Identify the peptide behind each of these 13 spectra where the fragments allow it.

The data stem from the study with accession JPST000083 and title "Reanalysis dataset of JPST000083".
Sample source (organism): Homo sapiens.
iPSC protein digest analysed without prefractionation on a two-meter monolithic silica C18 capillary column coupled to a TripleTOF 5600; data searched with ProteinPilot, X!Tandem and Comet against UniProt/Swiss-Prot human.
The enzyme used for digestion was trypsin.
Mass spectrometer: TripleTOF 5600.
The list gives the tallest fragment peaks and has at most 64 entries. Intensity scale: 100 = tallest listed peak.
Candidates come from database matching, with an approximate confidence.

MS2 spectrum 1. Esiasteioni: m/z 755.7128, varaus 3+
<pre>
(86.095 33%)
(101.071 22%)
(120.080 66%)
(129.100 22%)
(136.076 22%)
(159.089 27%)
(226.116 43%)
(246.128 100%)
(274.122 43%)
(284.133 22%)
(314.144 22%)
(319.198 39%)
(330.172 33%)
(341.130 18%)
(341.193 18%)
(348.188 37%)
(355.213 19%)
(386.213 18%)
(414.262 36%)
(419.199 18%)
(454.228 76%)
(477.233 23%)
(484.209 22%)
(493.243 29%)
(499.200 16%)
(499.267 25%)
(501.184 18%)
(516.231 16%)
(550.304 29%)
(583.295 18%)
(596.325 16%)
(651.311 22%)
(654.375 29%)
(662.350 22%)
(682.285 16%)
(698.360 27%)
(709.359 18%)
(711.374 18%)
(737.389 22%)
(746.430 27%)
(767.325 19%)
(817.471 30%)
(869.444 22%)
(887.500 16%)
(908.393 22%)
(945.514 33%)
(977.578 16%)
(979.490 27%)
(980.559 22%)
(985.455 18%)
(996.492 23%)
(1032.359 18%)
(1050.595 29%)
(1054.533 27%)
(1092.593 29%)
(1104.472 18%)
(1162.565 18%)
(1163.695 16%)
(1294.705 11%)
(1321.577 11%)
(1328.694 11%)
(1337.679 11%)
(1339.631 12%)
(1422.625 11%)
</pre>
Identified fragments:
  319.198 y3
  746.430 y6
  817.471 y7
  945.514 y8
  1092.593 y9
  274.122 b2
  246.128 a2
  499.267 AWQL internal
  86.095 immonium L/I
  101.071 immonium Q
  120.080 immonium F
Peptide call: C[Carbamidomethyl]IPQLDPFTTFQAWQLATK (confidence 90%)
Theoretical neutral mass: 2264.1300 Da
From protein: Zinc finger protein 217 (ZNF217, O75362)
Organism: Homo sapiens

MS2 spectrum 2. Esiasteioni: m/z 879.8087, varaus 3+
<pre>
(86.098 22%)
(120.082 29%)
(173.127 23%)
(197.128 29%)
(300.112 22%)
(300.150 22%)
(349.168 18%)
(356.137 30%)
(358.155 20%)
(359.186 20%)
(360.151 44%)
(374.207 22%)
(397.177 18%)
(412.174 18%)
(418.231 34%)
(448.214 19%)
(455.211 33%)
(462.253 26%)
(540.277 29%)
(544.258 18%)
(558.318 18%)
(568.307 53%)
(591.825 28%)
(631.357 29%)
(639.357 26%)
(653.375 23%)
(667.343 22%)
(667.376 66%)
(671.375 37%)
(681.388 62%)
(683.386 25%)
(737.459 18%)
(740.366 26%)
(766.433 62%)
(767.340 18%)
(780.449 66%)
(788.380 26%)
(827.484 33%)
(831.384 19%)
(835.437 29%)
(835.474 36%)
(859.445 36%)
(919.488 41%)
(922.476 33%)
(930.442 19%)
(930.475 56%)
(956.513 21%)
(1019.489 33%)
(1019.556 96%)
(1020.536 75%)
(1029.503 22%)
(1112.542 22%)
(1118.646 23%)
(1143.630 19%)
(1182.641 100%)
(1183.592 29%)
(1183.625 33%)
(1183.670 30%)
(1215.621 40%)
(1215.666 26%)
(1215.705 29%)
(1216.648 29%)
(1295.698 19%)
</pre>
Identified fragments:
  349.168 y3
  462.253 y4
  418.231 y7++
  922.476 y8
  1019.556 y9
  1215.666 y11
  568.307 b5
  681.388 b6
  780.449 b7
  558.318 y5-NH3
  374.207 PYL internal
  455.211 PLDE internal
  671.375 PSPYLL internal
  86.098 immonium L/I
  120.082 immonium F
Peptide call: IPLDELVVPSPDFPVPSPYLLSDK (confidence 90%)
Theoretical neutral mass: 2636.3989 Da
From protein: BEN domain-containing protein 3 (BEND3, Q5T5X7)
Organism: Homo sapiens

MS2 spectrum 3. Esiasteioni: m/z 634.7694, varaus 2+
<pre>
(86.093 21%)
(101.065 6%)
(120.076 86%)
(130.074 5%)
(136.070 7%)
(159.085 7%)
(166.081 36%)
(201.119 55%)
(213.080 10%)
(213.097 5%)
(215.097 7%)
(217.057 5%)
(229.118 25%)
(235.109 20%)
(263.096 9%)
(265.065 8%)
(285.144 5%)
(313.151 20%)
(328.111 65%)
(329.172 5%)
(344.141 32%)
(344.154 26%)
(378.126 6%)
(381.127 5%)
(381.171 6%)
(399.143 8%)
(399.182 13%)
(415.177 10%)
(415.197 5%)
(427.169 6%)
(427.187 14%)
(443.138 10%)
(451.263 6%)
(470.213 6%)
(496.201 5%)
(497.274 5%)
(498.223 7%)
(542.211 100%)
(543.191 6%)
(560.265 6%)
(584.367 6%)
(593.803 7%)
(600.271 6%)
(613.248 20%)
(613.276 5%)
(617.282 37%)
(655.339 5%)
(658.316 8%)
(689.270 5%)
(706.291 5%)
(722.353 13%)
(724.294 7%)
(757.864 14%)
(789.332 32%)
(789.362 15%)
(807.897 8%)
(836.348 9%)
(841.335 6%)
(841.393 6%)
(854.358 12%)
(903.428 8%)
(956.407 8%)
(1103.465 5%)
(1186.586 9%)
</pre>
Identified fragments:
  313.151 y2
  854.358 y7
  229.118 b2
  344.141 b3
  415.177 b4
  1103.465 b10
  836.348 y7-H2O
  201.119 a2
  86.093 immonium L/I
Peptide call: DLDAPDDVDFF (confidence 90%)
Theoretical neutral mass: 1267.5245 Da
From protein: Serrate RNA effector molecule homolog (SRRT, Q9BXP5)
Organism: Homo sapiens

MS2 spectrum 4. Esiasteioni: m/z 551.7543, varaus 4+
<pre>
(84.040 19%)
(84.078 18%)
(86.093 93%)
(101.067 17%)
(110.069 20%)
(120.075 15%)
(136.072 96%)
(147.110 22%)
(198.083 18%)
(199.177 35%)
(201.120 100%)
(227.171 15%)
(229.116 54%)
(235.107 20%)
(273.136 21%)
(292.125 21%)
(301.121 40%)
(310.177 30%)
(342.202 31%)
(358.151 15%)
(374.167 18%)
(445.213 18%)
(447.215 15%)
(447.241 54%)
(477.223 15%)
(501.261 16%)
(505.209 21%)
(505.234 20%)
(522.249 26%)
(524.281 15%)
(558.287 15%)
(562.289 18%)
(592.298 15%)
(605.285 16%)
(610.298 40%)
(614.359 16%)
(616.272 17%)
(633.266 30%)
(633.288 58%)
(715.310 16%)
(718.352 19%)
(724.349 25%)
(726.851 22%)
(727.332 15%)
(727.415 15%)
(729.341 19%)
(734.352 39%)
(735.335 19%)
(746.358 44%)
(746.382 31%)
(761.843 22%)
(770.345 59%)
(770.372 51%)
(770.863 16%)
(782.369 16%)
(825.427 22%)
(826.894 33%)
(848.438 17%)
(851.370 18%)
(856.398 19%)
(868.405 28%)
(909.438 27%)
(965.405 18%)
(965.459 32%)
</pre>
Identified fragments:
  447.241 y4
  610.298 y5
  724.349 y6
  868.405 y8
  965.459 y9
  358.151 b3
  633.288 b5
  909.438 b7
  851.370 y8-NH3
  729.341 b6-NH3
  273.136 a2
Peptide call: HYGFQLYQSDPSGNYGGWK (confidence 99%)
Theoretical neutral mass: 2202.9759 Da
From protein: Proteasome subunit alpha type-4 (PSMA4, P25789)
Organism: Homo sapiens

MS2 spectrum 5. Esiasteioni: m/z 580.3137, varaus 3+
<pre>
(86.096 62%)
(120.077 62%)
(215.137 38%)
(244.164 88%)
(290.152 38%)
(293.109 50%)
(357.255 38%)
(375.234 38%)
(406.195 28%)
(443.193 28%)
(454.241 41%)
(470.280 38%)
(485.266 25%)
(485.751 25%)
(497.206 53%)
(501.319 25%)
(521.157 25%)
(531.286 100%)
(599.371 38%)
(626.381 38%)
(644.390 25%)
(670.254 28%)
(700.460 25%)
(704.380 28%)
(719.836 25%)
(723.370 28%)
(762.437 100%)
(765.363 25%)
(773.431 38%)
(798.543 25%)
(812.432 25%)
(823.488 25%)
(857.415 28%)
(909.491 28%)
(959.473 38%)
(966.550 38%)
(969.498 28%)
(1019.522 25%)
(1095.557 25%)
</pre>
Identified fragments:
  244.164 y2
  357.255 y3
  599.371 y5
  762.437 y6
  909.491 y7
  1095.557 y9
  531.286 b5
  773.431 b7
  812.432 b8-H2O
  959.473 b9-H2O
  406.195 YEI internal
  86.096 immonium L/I
Peptide call: QLAAFLEGFYEIIPK (confidence 99%)
Theoretical neutral mass: 1737.9342 Da
From protein: E3 ubiquitin-protein ligase HUWE1 (HUWE1, Q7Z6Z7)
Organism: Homo sapiens

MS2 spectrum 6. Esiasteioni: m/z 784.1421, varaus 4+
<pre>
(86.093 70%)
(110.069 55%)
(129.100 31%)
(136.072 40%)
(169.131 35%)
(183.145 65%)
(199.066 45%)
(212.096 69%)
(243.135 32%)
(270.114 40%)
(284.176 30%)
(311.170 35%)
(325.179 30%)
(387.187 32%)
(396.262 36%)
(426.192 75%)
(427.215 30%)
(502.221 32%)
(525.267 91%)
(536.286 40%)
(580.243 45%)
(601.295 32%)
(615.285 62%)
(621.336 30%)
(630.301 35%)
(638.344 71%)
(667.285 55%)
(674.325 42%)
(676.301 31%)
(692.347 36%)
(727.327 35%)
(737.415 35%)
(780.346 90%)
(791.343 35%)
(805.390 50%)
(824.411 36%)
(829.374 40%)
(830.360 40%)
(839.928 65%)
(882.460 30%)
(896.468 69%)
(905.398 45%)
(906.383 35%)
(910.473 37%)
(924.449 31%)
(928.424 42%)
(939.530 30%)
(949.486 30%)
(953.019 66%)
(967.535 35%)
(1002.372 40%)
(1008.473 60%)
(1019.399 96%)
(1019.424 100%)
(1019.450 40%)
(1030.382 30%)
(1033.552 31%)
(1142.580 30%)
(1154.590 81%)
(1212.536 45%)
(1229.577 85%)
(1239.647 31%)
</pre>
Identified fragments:
  284.176 y2
  676.301 y5
  791.343 y6
  905.398 y7
  1019.424 y8
  1229.577 y10
  615.285 y10++
  638.344 b6
  839.928 b16++
  896.468 b17++
  953.019 b18++
  1002.372 y8-NH3
  1212.536 y10-NH3
  805.390 y14-H2O++
  621.336 b6-NH3
  1239.647 b12-NH3
  525.267 PNVDV internal
  86.093 immonium L/I
  110.069 immonium H
Peptide call: IPNVDVLVGYADIHGDLLPINNDDNYHK (confidence 90%)
Theoretical neutral mass: 3132.5516 Da
From protein: Partitioning defective 6 homolog beta (PARD6B, Q9BYG5)
Organism: Homo sapiens

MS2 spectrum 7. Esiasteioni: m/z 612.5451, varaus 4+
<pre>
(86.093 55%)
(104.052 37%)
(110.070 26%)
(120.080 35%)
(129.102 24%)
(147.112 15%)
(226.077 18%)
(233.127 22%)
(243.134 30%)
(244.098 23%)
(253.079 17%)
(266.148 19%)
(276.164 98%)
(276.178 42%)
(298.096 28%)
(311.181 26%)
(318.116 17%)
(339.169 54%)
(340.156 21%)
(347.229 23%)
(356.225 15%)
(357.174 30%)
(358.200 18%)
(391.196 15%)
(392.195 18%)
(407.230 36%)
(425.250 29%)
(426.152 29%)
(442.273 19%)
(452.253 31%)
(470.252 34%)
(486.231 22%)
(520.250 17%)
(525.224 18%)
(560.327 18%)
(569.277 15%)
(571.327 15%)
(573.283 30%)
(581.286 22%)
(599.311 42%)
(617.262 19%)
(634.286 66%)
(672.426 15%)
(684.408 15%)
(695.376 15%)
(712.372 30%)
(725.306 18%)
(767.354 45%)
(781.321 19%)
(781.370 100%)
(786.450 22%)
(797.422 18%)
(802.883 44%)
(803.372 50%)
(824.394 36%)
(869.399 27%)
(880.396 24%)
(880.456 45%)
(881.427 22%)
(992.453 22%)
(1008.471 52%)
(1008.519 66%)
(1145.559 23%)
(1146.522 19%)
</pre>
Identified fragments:
  276.164 y2
  391.196 y3
  634.286 y5
  1008.471 y8
  767.354 y12++
  357.174 b3
  470.252 b4
  599.311 b5
  617.262 y5-NH3
  339.169 b3-H2O
  340.156 b3-NH3
  452.253 b4-H2O
  581.286 b5-H2O
  525.224 C[Carbamidomethyl]HQV internal
  104.052 immonium M
  110.070 immonium H
  120.080 immonium F
Peptide call: ENLIELMADIC[Carbamidomethyl]HQVFNEDTR (confidence 90%)
Theoretical neutral mass: 2446.1257 Da
From protein: Serine-protein kinase ATM (ATM, Q13315)
Organism: Homo sapiens

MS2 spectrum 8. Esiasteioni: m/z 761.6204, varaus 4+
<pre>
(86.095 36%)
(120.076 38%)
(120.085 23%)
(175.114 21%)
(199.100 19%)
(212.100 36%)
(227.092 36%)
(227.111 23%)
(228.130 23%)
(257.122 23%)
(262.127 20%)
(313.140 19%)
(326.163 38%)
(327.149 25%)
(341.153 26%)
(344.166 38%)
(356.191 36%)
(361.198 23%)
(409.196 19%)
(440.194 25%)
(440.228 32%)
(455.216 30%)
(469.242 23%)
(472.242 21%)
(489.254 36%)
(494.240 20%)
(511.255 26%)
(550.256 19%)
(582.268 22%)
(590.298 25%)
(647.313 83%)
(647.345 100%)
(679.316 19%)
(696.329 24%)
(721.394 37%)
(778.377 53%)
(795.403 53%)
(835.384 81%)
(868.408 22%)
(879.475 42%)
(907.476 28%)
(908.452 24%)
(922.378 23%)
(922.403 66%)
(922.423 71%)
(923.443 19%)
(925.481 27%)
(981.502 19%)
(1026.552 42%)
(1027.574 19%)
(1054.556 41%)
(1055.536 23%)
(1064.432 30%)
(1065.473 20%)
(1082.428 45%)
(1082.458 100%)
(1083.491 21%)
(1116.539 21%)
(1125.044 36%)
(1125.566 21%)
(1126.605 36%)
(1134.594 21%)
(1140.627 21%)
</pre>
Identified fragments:
  361.198 y2
  489.254 y3
  590.298 y4
  778.377 y6
  835.384 y7
  922.423 y8
  1082.458 y9
  1125.044 y19++
  212.100 b3
  696.329 b7
  795.403 b8
  981.502 b18++
  344.166 y2-NH3
  409.196 y7-H2O++
  1064.432 y9-H2O
  1116.539 y19-NH3++
  550.256 b6-H2O
  679.316 b7-NH3
  356.191 VQQ internal
  440.228 GERP internal
  86.095 immonium L/I
Peptide call: GGPEVQQVPAGERPLWFIC[Carbamidomethyl]SGMGTQWR (confidence 90%)
Theoretical neutral mass: 3042.4593 Da
From protein: Fatty acid synthase (FASN, P49327)
Organism: Homo sapiens

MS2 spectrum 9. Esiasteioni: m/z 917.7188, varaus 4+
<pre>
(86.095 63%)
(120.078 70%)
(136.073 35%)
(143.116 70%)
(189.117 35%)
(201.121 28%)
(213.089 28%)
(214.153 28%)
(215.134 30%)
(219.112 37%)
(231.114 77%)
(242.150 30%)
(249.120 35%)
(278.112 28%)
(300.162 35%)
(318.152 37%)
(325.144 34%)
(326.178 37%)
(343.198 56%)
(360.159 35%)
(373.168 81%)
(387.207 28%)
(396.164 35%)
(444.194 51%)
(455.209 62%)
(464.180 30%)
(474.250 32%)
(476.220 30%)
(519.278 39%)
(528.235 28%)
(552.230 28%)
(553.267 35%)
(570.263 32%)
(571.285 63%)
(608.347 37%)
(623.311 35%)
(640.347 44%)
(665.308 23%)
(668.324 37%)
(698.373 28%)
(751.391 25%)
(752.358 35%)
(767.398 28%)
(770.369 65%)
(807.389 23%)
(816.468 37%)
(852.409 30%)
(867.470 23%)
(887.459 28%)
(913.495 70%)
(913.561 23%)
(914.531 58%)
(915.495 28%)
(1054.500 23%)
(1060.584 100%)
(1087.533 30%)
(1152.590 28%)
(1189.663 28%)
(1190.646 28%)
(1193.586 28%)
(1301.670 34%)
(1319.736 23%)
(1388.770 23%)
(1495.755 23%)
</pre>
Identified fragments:
  913.495 y8
  1060.584 y9
  242.150 b2
  343.198 b3
  770.369 b6
  1152.590 b9
  752.358 b6-H2O
  214.153 a2
  668.324 PDLENV internal
  86.095 immonium L/I
  120.078 immonium F
  136.073 immonium Y
Peptide call: QLTYTYPWVYNYQLEGIFAQEFPDLENVVK (confidence 60%)

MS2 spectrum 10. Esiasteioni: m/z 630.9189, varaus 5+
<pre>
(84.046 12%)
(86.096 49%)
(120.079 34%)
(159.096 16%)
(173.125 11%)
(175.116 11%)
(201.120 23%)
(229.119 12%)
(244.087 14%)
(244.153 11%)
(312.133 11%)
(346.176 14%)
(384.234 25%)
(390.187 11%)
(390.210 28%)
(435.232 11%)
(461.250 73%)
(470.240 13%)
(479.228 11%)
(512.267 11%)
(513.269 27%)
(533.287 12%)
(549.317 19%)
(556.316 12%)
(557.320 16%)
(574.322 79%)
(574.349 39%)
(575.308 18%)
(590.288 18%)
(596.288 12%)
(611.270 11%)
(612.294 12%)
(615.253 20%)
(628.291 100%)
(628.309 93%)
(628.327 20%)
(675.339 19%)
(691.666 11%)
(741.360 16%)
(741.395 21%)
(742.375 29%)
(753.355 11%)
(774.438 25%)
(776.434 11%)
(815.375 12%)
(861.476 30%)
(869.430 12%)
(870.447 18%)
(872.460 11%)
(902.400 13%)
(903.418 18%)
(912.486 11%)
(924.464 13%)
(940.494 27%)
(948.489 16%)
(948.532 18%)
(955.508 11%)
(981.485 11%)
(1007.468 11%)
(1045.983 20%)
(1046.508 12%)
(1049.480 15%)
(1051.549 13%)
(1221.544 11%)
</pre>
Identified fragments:
  175.116 y1
  390.210 y3
  461.250 y4
  574.322 y5
  774.438 y7
  861.476 y8
  384.234 b3
  513.269 b4
  628.309 b5
  741.395 b6
  435.232 b7++
  940.494 b8
  556.316 y5-H2O
  1046.508 y19-H2O++
  611.270 b5-NH3
  512.267 b9-H2O++
  912.486 a8
  229.119 VE internal
  84.046 immonium E-H2O
  86.096 immonium L/I
  120.079 immonium F
Peptide call: RQVEDLQATFSSIHSFQDLSSSILAQSR (confidence 90%)
Theoretical neutral mass: 3149.5742 Da
From protein: Perilipin-3 (PLIN3, O60664)
Organism: Homo sapiens

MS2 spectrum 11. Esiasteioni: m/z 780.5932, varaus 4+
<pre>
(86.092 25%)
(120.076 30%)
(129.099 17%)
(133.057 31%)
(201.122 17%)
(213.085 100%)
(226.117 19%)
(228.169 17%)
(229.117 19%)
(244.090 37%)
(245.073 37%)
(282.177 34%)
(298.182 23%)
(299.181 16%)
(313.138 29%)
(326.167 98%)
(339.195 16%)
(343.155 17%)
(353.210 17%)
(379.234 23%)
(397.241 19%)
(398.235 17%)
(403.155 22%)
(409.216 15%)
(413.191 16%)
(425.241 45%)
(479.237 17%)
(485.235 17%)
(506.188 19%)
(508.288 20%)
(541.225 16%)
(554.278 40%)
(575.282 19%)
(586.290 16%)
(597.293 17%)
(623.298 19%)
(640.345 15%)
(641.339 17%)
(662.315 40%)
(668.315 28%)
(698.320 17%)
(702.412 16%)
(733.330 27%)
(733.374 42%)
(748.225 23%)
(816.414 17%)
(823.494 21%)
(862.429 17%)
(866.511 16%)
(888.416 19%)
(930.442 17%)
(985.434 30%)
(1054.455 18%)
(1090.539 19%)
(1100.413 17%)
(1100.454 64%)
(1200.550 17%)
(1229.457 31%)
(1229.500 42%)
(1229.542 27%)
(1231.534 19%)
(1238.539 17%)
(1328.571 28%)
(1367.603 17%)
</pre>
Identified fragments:
  575.282 y5
  662.315 y6
  1238.539 y11
  1367.603 y12
  282.177 b3
  640.345 b7
  985.434 b10
  1100.454 b11
  1229.500 b12
  1328.571 b13
  1231.534 y22-H2O++
Peptide call: APLATGEDDDDEVPDLVENFDEASKNEAN (confidence 90%)
Theoretical neutral mass: 3118.3375 Da
From protein: Transcription factor BTF3 (BTF3, P20290)
Organism: Homo sapiens

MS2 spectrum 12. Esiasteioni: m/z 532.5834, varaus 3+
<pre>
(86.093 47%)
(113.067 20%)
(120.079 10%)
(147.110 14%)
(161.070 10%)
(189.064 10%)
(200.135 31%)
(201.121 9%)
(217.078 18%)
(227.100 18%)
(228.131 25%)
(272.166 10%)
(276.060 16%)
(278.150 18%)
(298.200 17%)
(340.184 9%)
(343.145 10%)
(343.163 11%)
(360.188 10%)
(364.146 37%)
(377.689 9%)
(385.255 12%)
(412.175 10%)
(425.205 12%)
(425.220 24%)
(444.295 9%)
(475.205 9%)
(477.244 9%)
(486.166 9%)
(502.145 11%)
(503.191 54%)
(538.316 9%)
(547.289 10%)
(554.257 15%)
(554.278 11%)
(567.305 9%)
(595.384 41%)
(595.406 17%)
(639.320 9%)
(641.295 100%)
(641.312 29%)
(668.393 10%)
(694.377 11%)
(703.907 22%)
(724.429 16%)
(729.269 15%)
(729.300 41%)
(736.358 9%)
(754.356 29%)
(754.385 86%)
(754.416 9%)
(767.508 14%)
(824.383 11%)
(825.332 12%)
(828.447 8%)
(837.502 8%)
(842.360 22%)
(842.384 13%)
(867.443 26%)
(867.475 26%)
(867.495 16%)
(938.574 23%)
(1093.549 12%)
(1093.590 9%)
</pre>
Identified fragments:
  147.110 y1
  278.150 y2
  425.220 y3
  554.257 y4
  641.295 y5
  754.385 y6
  377.689 y6++
  867.475 y7
  1093.549 y9
  547.289 y9++
  228.131 b2
  343.163 b3
  503.191 b4
  729.300 b6
  842.360 b7
  736.358 y6-H2O
  486.166 b4-NH3
  825.332 b7-NH3
  200.135 a2
  201.121 IS internal
  340.184 PEL internal
  86.093 immonium L/I
  120.079 immonium F
Peptide call: NLDC[Carbamidomethyl]PELISEFMK (confidence 99%)
Theoretical neutral mass: 1594.7371 Da
From protein: Chromobox protein homolog 5 (CBX5, P45973)
Organism: Homo sapiens

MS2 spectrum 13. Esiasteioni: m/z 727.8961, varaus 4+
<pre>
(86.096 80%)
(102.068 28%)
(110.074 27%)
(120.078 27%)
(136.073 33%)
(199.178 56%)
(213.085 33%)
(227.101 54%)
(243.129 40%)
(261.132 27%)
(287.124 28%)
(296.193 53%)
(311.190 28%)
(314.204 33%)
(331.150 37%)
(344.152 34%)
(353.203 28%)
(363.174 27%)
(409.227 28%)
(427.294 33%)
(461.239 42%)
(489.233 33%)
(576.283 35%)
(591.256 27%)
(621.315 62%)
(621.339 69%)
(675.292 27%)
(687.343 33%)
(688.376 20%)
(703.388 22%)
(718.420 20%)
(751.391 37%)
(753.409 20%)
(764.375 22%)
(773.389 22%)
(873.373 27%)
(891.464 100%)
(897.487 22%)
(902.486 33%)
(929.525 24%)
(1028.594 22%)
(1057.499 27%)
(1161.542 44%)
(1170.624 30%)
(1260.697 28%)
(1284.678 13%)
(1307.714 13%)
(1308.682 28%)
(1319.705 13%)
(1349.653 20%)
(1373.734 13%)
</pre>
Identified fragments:
  621.315 y5
  1170.624 y10
  891.464 y15++
  314.204 b3
  427.294 b4
  929.525 b8
  1028.594 b9
  296.193 b3-H2O
  199.178 a2
  461.239 VPYT internal
  489.233 PEYV internal
  86.096 immonium L/I
  110.074 immonium H
  136.073 immonium Y
Peptide call: LLSLLPEYVVPYTIHLLAHDPDYVK (confidence 90%)
Theoretical neutral mass: 2907.5786 Da
From protein: Sister chromatid cohesion protein PDS5 homolog B (PDS5B, Q9NTI5)
Organism: Homo sapiens